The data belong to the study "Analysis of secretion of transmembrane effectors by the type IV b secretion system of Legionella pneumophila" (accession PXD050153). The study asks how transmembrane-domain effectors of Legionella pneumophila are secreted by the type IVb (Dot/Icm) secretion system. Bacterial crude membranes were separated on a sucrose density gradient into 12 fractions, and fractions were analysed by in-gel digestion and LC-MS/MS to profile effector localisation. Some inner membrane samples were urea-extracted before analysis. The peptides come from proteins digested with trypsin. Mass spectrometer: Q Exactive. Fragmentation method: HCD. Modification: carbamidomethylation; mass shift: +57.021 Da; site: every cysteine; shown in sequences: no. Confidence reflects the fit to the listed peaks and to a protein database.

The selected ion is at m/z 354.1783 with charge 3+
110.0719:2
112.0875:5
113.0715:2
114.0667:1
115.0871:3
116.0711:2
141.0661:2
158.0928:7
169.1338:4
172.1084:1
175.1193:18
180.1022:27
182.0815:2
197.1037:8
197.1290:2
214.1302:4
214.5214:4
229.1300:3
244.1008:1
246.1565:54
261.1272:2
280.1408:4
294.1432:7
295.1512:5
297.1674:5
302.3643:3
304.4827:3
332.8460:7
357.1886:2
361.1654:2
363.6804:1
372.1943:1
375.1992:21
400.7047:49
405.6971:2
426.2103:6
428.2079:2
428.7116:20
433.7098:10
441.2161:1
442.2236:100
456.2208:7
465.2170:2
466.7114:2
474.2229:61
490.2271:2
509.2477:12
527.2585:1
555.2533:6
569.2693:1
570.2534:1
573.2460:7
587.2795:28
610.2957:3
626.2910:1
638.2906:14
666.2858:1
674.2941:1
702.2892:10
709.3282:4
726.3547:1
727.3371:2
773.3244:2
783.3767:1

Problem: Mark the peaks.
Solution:
- y1, 175.1193
- y2, 246.1565
- y3, 375.1992
- y4, 490.2271
- y5, 587.2795
- y5++, 294.1432
- y6++, 372.1943
- y7++, 400.7047
- y8++, 474.2229
- b2, 261.1272
- y1-NH3, 158.0928
- y2-NH3, 229.1300
- y3-H2O, 357.1886
- y5-H2O, 569.2693
- y5-NH3, 570.2534
- y6-NH3, 726.3547
- y6-NH3++, 363.6804
- y7-NH3, 783.3767
- y8-CH4SO++, 442.2236
- y8-H2O++, 465.2170
- b2-CH4SO, 197.1290
- prec-CH4SO+++, 332.8460
- GR internal, 214.1302
- M[Oxidation]GR internal, 361.1654
- GRPD internal, 426.2103
- imm R-NH3, 112.0875

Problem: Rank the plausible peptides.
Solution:
* IM[Oxidation]GRPDEAR (0.99)

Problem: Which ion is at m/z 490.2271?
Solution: m/z 490.2271 represents y4, namely the last 4 residues (DEAR), charge 1+.

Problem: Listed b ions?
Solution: b2.